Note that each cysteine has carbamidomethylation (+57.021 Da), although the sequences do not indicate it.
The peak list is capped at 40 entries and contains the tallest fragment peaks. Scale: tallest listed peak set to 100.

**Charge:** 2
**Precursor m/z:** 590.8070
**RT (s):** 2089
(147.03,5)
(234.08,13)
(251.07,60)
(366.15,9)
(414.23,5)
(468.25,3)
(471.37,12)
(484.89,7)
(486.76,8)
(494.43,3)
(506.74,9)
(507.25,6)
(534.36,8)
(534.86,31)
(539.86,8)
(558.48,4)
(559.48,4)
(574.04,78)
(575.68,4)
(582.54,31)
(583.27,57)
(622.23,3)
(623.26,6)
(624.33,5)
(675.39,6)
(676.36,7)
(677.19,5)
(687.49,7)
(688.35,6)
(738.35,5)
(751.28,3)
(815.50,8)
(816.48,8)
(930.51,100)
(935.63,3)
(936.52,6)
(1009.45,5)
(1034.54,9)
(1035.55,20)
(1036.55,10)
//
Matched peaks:
930.51 → y8
251.07 → b2
1034.54 → b9
366.15 → b3
534.36 → y9^2
815.50 → y7
687.49 → y6
623.26 → b5
147.03 → y1
558.48 → y5
468.25 → b8^2
751.28 → b6
Peptide call: LHDQEQLAVK
Est. probability: 99%
Mods: none | Monoisotopic mass: 1179.6248 Da | Explained intensity: 38% | Cleavages seen: 8 of 9 | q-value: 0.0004 | From protein: CRISPR-associated autoregulator, DevR family (dsmv_2503, S7TT63) | Neutral mass: 1179.599 Da

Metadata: The material is from Desulfococcus multivorans DSM 2059. Recorded for this sample: strain: 1be1 (DSM 2059); material: cells; extract: whole-cell lysate, tryptic digest (soluble proteins, shotgun). The proteins underwent trypsin digestion. Instrument for these spectra: Bruker Daltonics amaZon series. Fragment m/z values are accurate only to about 0.5.